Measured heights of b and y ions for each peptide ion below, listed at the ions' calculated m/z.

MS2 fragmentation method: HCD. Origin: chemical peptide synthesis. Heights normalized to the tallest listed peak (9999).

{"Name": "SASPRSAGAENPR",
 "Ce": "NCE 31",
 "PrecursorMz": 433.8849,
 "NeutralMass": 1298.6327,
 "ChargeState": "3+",
 "x": [159.076,175.119,246.108,272.172,386.215,479.247,499.262,515.257,527.773,571.289,586.294,606.808,643.316,714.353,801.385],
 "rel": [1500,200,200,700,800,200,100,700,4099,9999,300,1700,500,300,500],
 "label": ["b2","y1","b3","y2","y3","y9 2+","b5","y4","y10 2+","y11 2+","y5","y12 2+","y6","y7","y8"]}

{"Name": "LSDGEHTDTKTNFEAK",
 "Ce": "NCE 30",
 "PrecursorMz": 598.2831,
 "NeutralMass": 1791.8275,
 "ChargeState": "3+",
 "x": [147.113,201.123,218.150,347.193,469.751,494.261,577.788,608.304,639.273,646.318,709.352,710.839,723.828,739.350,788.350,796.863,840.379,855.348,938.494,1053.521,1154.569],
 "rel": [600,1200,1500,200,2199,300,200,500,100,1300,1999,200,200,2700,1200,5097,9999,1400,400,400,600],
 "label": ["y1","b2","y2","y3","y8 2+","y4","y10 2+","y5","b6","y11 2+","y6","y12 2+","b13 2+","y13 2+","b14 2+","y14 2+","y15 2+","b8","y8","y9","y10"]}

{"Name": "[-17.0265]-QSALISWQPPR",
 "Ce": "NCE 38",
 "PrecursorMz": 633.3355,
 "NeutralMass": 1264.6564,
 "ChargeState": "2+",
 "x": [175.119,270.108,272.172,369.224,383.193,496.277,497.283,583.309,683.362,770.394,883.478,996.562],
 "rel": [2600,400,600,5600,2600,300,1300,300,1999,9999,3000,200],
 "label": ["y1","b3","y2","y3","b4","b5","y4","b6","y5","y6","y7","y8"]}

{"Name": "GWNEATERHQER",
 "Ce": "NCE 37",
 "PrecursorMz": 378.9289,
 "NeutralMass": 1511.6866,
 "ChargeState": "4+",
 "x": [175.119,244.108,285.143,304.162,363.194,427.715,432.220,478.239,513.757,569.279,578.279,635.300],
 "rel": [9999,1100,1000,1300,2700,1999,2600,7099,3501,4199,1400,500],
 "label": ["y1","b2","y4 2+","y2","y5 2+","y6 2+","y3","y7 2+","y8 2+","y4","y9 2+","y10 2+"]}

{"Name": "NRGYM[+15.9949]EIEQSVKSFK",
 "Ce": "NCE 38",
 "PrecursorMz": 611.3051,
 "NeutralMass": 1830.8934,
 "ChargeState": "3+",
 "x": [147.113,246.122,271.151,294.181,304.692,319.639,328.173,348.208,381.213,384.161,440.703,491.236,509.308,608.377,638.271,695.409,767.314,769.867,823.467,880.398,952.510,1009.441,1065.594,1194.636],
 "rel": [3501,400,1100,1500,100,2400,900,300,4499,1600,200,7499,3200,1300,4599,3401,9999,100,1600,1200,2500,900,400,200],
 "label": ["y1","b4 2+","b2","y2","y5 2+","b5 2+","b3","y6 2+","y3","b6 2+","b7 2+","b4","y4","y5","b5","y6","b6","b13 2+","y7","b7","y8","b8","y9","y10"]}

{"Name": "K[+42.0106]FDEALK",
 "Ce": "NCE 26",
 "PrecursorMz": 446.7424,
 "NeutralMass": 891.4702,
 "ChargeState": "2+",
 "x": [147.113,260.197,318.181,331.234,433.208,460.277,562.251,575.304,633.288,722.372,746.372],
 "rel": [3601,1500,1899,1400,1500,1700,800,9999,1400,8598,400],
 "label": ["y1","y2","b2","y3","b3","y4","b4","y5","b5","y6","b6"]}

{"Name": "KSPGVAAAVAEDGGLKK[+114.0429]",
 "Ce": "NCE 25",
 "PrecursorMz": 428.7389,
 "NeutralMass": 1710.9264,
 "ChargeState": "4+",
 "x": [157.097,216.134,235.142,251.671,261.156,270.661,280.182,306.179,308.692,311.166,313.187,341.698,344.189,366.206,367.868,370.208,389.251,391.232,391.547,415.226,430.727,466.246,467.256,469.277,502.335,515.780,540.314,551.299,559.356,586.817,611.351,616.378,622.336,671.870,682.388,700.381,731.405,781.457,852.494,860.447,931.484,1030.553],
 "rel": [200,100,300,300,200,2300,500,2900,500,300,1000,2199,1000,800,300,2600,2500,400,300,200,1600,9101,1899,7900,1100,5097,8998,2800,2099,1500,7402,5297,1200,300,7699,2199,9999,1000,200,5000,6699,400],
 "label": ["b3 2+","b2","b5 2+","y3 2+","y1","b6 2+","y4 2+","b7 2+","y5 2+","y8 3+","b3","b8 2+","y9 3+","y6 2+","y10 3+","b4","y2","b9 2+","y11 3+","y12 3+","y7 2+","y8 2+","y14 3+","b5","y3","y9 2+","b6","y10 2+","y4","y11 2+","b7","y5","y12 2+","y13 2+","b8","y14 2+","y6","b9","b10","y7","y8","y9"]}